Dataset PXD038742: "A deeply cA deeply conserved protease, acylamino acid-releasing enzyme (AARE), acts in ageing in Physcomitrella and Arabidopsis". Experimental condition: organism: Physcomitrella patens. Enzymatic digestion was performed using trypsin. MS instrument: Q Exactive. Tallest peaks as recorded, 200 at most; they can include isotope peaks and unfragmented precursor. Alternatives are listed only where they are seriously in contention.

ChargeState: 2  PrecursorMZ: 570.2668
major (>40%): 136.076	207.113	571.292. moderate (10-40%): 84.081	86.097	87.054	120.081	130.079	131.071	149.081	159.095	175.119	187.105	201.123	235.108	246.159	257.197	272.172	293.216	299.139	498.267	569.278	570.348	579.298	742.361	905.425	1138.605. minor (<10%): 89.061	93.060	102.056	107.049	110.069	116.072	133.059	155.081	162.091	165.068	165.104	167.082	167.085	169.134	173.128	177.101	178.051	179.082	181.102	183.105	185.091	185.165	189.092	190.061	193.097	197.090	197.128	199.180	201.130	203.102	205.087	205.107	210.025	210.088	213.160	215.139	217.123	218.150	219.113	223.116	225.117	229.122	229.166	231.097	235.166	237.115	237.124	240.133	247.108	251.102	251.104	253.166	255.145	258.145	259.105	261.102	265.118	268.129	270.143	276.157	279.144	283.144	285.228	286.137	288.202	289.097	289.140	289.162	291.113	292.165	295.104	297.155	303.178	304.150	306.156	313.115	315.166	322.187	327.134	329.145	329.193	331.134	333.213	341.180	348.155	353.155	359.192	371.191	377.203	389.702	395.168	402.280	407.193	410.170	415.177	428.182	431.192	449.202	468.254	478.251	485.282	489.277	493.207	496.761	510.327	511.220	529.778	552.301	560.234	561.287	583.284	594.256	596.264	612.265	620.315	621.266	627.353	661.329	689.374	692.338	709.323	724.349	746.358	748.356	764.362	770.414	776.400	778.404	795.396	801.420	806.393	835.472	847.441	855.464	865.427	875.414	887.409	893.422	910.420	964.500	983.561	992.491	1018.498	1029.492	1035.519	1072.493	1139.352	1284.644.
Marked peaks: 84.08 -> immonium K-NH3; 102.06 -> immonium E; 120.08 -> immonium F; 136.08 -> immonium Y; 207.11 -> a2; 235.11 -> b2; 258.15 -> y2-H2O; 276.16 -> y2; 304.15 -> internal-TTT; 359.19 -> y3-H2O; 377.20 -> y3; 410.17 -> internal-YYT-H2O; 428.18 -> internal-YYT; 478.25 -> y4; 561.29 -> y5-H2O; 579.30 -> y5; 724.35 -> y6-H2O; 742.36 -> y6; 887.41 -> y7-H2O; 905.43 -> y7
Proposed sequence: SFYYTTTEK (0.99)
Modifications: none
Molecular formula: C53H74N10O18
Precursor mass error: +0.7 ppm
Share of listed intensity explained: 31%
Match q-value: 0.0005
Measured neutral mass: 1138.519 Da